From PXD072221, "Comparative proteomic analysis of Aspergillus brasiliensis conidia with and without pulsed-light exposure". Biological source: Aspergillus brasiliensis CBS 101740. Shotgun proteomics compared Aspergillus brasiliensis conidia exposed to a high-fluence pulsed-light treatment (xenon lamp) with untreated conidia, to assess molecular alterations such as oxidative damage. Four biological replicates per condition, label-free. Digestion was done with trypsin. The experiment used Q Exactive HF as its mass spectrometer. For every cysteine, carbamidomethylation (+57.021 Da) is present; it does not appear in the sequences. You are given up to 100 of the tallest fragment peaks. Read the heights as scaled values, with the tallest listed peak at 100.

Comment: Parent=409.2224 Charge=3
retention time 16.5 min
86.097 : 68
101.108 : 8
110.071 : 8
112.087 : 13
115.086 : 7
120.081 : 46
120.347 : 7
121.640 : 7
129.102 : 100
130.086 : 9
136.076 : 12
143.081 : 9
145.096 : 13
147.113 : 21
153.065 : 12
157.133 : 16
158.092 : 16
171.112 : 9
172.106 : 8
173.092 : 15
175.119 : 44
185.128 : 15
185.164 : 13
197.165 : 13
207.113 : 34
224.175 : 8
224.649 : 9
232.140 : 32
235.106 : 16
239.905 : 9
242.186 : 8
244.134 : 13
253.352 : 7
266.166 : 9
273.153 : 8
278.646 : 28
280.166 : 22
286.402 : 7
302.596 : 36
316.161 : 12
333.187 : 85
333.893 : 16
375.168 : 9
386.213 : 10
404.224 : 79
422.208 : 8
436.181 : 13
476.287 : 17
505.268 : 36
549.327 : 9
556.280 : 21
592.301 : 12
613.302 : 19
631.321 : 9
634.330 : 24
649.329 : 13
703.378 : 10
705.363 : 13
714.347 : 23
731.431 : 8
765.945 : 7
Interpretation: KISFTGSTATGR
Estimated confidence: 0.90
Other possibilities: KLSFTGSTATGR 0.05
Mass alone cannot separate the I and L versions.
PTMs: none; Chemical formula: C52H88N16O18; Precursor mass error: -0.7 ppm; Matched intensity: 53%; Neutral mass: 1224.645 Da
Fragment ions, assuming the first: 86.097 (L/I immonium) | 101.108 (a1) | 112.087 (R-NH3 immonium) | 120.081 (F immonium) | 145.096 (int(TA-CO)) | 158.092 (y1-NH3) | 173.092 (int(TA)) | 175.119 (y1) | 207.113 (int(SF-CO)) | 224.175 (b2-H2O) | 232.140 (y2) | 235.106 (int(SF)) | 242.186 (b2) | 244.134 (y5-H2O^2) | 280.166 (b5-H2O^2) | 316.161 (y3-NH3) | 333.187 (y3) | 386.213 (y4-H2O) | 404.224 (y4) | 476.287 (b4) | 505.268 (y5) | 592.301 (y6) | 649.329 (y7) | 703.378 (b7-H2O)